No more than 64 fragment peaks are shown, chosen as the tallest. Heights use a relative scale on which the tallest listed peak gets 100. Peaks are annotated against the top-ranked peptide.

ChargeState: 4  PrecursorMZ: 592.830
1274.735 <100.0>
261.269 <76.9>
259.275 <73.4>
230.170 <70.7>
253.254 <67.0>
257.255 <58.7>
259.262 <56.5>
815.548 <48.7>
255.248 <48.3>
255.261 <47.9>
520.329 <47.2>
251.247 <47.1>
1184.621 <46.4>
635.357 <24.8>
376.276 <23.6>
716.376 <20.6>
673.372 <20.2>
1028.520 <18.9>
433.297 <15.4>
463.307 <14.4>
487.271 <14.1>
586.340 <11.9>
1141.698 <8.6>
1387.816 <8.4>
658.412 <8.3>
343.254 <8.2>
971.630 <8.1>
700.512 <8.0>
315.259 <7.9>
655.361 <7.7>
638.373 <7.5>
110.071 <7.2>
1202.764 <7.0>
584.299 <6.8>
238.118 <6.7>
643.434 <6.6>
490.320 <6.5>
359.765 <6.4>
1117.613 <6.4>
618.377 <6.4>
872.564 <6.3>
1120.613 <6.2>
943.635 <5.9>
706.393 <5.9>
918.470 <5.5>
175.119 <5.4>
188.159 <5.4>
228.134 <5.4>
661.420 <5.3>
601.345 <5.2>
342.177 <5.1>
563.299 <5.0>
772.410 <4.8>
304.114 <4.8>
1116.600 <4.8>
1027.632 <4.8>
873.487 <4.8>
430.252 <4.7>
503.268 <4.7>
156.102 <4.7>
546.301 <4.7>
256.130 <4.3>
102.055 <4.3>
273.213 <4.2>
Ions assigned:
| m/z | ion |
|---|---|
| 376.276 | y1+ +K[TMT6plex] |
| 433.297 | y2+ +G |
| 520.329 | y3+ +S |
| 343.254 | b1+ +[TMT6plex]-I |
| 700.512 | b2+ +K[TMT6plex] |
| 872.564 | b4+ +N[Deamidated]G |
| 971.630 | b5+ +V |
| 1274.735 | b8+ +STD |
| 1387.816 | b9+ +I |
| 1141.698 | b7-H2O+ |
| 315.259 | a1+ |
| 943.635 | a5+ |
| 304.114 | STD internal |
| 102.055 | imm(E) |
| 230.170 | tag ion |
Matches:
  [TMT6plex]-IK[TMT6plex]N[Deamidated]GVSTDIEM[Oxidation]ANSGK[TMT6plex] (highly likely)
Modified residues: a TMT 6/10/11-plex tag on the N-terminus, a TMT 6/10/11-plex tag on K2, deamidation on N3, oxidation on M11 and a TMT 6/10/11-plex tag on K16 | Calculated mass: 2367.2924 Da | Explained intensity: 27% | Cleavages seen: 9 of 15 | Taxon: Mytilus galloprovincialis

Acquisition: Taxon: Mytilus galloprovincialis. Recorded for this sample: material: oocytes; multiplexed conditions: seawater control, DMSO 1.5 M, ethylene glycol 1.5 M, each cryoprotectant with flash freezing or monitored slow freezing; fraction: 4. Proteins were subjected to digestion with trypsin. MS used: LTQ Orbitrap Elite.